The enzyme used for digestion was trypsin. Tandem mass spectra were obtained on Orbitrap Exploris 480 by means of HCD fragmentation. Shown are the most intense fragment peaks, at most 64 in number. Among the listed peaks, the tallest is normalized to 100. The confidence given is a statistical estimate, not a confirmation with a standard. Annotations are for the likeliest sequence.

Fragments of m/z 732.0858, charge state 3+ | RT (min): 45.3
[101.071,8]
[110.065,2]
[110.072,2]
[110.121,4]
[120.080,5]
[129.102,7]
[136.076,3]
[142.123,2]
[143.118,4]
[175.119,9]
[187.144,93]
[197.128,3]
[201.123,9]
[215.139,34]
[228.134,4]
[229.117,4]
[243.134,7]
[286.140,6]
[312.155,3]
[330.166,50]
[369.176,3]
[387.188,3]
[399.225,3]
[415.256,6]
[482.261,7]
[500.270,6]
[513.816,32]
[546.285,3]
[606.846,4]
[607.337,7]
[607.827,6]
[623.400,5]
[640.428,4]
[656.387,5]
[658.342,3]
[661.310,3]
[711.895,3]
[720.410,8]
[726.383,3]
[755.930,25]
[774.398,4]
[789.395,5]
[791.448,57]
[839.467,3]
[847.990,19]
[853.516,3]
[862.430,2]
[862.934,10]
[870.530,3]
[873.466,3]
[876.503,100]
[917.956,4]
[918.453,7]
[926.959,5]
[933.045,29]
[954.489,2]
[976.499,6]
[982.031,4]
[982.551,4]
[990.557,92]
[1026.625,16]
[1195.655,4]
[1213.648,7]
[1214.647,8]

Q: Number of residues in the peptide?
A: A total of 21 residues.

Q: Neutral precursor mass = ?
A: Result 2193.236 Da; calc: (m/z − 1.00728) × 3.

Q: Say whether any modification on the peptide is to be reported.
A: Nope.

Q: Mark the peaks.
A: 175.119 = y1 +R | 640.428 = y5 | 870.530 = y7 +MV | 1026.625 = y9 +GV | 513.816 = y9^2 | 606.846 = y11^2 +AD | 656.387 = y12^2 +V | 720.410 = y13^2 +Q | 755.930 = y14^2 +A | 791.448 = y15^2 +A | 847.990 = y16^2 +I | 876.503 = y17^2 +G | 933.045 = y18^2 +I | 990.557 = y19^2 +D | 215.139 = b2 +TI | 330.166 = b3 +D | 500.270 = b5 +IG | 982.551 = b10 | 623.400 = y5-17 | 853.516 = y7-17 | 1195.655 = y11-17 | 711.895 = y13-17^2 | 197.128 = b2-18 | 312.155 = b3-18 | 482.261 = b5-18 | 187.144 = a2 | 201.123 = int(ID-28) | 228.134 = int(QV) | 229.117 = int(ID) | 286.140 = int(DIG) | 399.225 = int(IDIG) | 101.071 = Imm-Q

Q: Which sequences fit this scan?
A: {"TIDIGIAAQVADGVMVPVLRR": "very high, 99%"}

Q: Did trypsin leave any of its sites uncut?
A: 1 skipped, after R20.